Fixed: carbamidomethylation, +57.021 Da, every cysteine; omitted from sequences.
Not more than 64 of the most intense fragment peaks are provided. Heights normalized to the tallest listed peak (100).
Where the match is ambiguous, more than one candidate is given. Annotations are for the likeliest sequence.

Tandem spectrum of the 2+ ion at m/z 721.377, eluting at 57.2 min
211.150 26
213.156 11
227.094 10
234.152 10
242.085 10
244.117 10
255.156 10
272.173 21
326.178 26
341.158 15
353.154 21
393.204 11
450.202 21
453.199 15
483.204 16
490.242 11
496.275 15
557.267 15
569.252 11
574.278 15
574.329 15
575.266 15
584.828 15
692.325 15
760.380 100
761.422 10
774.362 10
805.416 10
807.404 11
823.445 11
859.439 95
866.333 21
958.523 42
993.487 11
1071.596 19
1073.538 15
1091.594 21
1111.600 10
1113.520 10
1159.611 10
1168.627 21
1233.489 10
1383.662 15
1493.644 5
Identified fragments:
- 272.173: y2+ +PR
- 760.380: y7+
- 859.439: y8+ +V
- 958.523: y9+ +V
- 1071.596: y10+ +L
- 1168.627: y11+ +P
- 584.828: y11++
- 557.267: y6-NH3+
Top hit: EGSPLVVWGSGTPR [highly likely]
Modified residues: none
Monoisotopic mass: 1440.7361 Da
Backbone bonds with an ion: 6 of 13
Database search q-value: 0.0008
Neutral mass: 1440.739 Da
Order not shown by the fragments: E1-S3, W8-T12, P13-R14

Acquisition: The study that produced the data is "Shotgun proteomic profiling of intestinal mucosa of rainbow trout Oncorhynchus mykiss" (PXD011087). Sample origin: Oncorhynchus mykiss. Recorded for this sample: material: posterior intestinal mucosa; treatment: mock exposure (sterile tryptic soya broth); time: 3 days post exposure; extract: FASP tryptic digest. The digest was prepared with trypsin. The mass spectrometer used for acquisition was TripleTOF 5600.